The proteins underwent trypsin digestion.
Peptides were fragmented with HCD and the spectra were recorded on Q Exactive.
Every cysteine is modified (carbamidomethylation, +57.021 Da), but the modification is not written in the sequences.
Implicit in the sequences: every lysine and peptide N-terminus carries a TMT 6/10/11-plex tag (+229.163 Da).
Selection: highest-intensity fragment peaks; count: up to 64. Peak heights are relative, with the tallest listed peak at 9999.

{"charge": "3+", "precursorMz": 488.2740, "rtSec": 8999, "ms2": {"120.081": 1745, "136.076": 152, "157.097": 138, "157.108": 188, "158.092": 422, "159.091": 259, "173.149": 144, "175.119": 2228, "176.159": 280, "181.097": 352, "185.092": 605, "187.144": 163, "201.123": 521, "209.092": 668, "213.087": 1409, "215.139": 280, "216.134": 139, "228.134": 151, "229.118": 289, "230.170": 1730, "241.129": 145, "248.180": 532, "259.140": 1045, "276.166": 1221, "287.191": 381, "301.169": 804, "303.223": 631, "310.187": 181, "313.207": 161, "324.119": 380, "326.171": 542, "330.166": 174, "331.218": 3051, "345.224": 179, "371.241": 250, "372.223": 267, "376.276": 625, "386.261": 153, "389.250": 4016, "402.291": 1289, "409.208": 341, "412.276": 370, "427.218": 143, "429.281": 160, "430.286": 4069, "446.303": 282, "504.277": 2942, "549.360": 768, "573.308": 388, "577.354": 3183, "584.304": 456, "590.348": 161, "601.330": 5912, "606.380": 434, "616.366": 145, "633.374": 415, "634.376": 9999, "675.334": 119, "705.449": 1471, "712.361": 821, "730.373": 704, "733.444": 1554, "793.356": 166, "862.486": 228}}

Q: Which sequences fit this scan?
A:
1. TVFGVEPDLTR: very strong, 99%

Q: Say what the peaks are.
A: immonium F at 120.081; int. GV at 157.097; y1-H2O at 157.108; y1-NH3 at 158.092; y1 at 175.119; int. PD-CO at 185.092; int. LT-CO at 187.144; int. VE-CO at 201.123; int. PD at 213.087; int. LT at 215.139; int. VE at 229.118; intact tag at 230.170; y2-NH3 at 259.140; y2 at 276.166; y5^2 at 301.169; a1 at 303.223; int. VEP at 326.171; int. DLT at 330.166; b1 at 331.218; y3-H2O at 371.241; y3-NH3 at 372.223; y3 at 389.250; a2 at 402.291; b2-H2O at 412.276; int. PDLT at 427.218; b2 at 430.286; y4 at 504.277; a3 at 549.360; b3 at 577.354; y5-NH3 at 584.304; y5 at 601.330; a4 at 606.380; b4-H2O at 616.366; b4 at 634.376; a5 at 705.449; y6-H2O at 712.361; y6 at 730.373; b5 at 733.444; b6 at 862.486

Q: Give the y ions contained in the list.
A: y1, y2, y3, y4, y5 and y6.

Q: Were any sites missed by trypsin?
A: Missed cleavages: none.

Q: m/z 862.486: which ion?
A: For m/z 862.486, the assignment is b6: the first 6 residues (TVFGVE), charge 1+.